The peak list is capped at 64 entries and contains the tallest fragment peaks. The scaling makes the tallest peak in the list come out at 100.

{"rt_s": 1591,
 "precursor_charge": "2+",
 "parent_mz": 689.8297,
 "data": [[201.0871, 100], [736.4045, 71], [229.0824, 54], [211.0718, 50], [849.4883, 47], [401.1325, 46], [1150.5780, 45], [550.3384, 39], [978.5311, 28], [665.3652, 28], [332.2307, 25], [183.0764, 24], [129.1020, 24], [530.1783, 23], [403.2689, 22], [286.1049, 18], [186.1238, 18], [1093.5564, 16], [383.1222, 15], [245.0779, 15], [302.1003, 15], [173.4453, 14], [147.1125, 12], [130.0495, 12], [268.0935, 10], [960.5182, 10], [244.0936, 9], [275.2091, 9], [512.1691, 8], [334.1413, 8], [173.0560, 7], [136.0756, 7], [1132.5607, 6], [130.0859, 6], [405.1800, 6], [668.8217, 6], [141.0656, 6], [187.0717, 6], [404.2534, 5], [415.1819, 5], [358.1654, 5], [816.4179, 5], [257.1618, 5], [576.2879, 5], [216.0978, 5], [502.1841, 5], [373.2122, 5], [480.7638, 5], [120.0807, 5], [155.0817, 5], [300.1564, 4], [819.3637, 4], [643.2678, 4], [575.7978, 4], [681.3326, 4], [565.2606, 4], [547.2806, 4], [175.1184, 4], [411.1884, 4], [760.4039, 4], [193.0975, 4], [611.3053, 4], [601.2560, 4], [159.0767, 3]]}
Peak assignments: 147.1125 (y1), 275.2091 (y2), 332.2307 (y3), 403.2689 (y4), 550.3384 (y5), 665.3652 (y6), 736.4045 (y7), 849.4883 (y8), 978.5311 (y9), 1093.5564 (y10), 547.2806 (y10++), 1150.5780 (y11), 575.7978 (y11++), 611.3053 (y12++), 229.0824 (b2), 286.1049 (b3), 401.1325 (b4), 530.1783 (b5), 643.2678 (b6), 129.1020 (y1-H2O), 130.0859 (y1-NH3), 960.5182 (y9-H2O), 480.7638 (y9-H2O++), 1132.5607 (y11-H2O), 211.0718 (b2-H2O), 268.0935 (b3-H2O), 383.1222 (b4-H2O), 512.1691 (b5-H2O), 130.0495 (a1), 201.0871 (a2), 502.1841 (a5), 159.0767 (int. AD-CO), 173.0560 (int. GD), 186.1238 (int. GK), 187.0717 (int. AD), 244.0936 (int. AGD), 245.0779 (int. DE), 257.1618 (int. AGK), 300.1564 (int. LAD), 302.1003 (int. GDE), 334.1413 (int. ADF), 358.1654 (int. DEL), 405.1800 (int. ADFA), 415.1819 (int. GDEL), 120.0807 (immonium F)
Proposed sequence: [Acetyl]-DAGDELADFAGKK
Estimated confidence: 0.75
Precursor neutral mass: 1377.645 Da

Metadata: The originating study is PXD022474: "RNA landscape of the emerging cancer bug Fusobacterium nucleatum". Sample: Fusobacterium nucleatum subsp. nucleatum ATCC 23726. The sample: strain: ATCC 23726. Digestion: trypsin. The spectra come from Orbitrap Fusion, and fragmentation was by HCD.